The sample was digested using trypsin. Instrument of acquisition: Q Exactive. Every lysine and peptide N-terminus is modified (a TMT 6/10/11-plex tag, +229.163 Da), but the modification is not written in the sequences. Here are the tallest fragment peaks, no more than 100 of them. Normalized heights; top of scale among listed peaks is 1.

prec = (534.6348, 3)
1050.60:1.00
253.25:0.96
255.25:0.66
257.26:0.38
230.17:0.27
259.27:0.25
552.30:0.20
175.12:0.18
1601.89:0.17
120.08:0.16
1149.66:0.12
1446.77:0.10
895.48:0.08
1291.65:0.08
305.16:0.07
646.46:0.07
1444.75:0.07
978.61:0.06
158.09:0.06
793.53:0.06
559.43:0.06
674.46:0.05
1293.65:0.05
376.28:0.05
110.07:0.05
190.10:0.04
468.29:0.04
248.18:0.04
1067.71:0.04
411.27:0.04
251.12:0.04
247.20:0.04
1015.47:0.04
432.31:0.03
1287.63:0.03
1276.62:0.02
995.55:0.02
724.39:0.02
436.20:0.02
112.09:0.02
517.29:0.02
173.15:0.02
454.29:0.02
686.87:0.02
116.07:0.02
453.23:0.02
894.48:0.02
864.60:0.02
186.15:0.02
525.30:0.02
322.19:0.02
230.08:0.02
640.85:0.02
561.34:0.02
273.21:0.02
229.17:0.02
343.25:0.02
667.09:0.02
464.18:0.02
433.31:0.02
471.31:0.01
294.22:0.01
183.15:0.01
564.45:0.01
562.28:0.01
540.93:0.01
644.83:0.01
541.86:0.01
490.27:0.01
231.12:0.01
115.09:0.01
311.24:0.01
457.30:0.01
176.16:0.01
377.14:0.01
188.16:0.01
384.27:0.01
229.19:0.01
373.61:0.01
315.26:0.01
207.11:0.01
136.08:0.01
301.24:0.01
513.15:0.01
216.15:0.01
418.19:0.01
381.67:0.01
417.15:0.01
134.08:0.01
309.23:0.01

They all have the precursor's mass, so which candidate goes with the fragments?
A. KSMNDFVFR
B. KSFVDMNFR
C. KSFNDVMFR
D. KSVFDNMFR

C, i.e. KSFNDVMFR. Match counts for b and y ions: 6 for A, 7 for B, 12 for C and 8 for D.

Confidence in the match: 99%
Matched peaks:
immonium R-NH3 112.09
immonium F 120.08
y1-NH3 158.09
y1 175.12
tag ion 230.17
b1++ 294.22
y2-NH3 305.16
y2 322.19
internal FND 377.14
b3++ 411.27
y3-NH3 436.20
y3 453.23
internal SFND 464.18
b4++ 468.29
b5-NH3++ 517.29
y4 552.30
a1 559.43
b7++ 640.85
a2 646.46
b2 674.46
a3 793.53
y8 1015.47
b5 1050.60
b6 1149.66
precursor 1601.89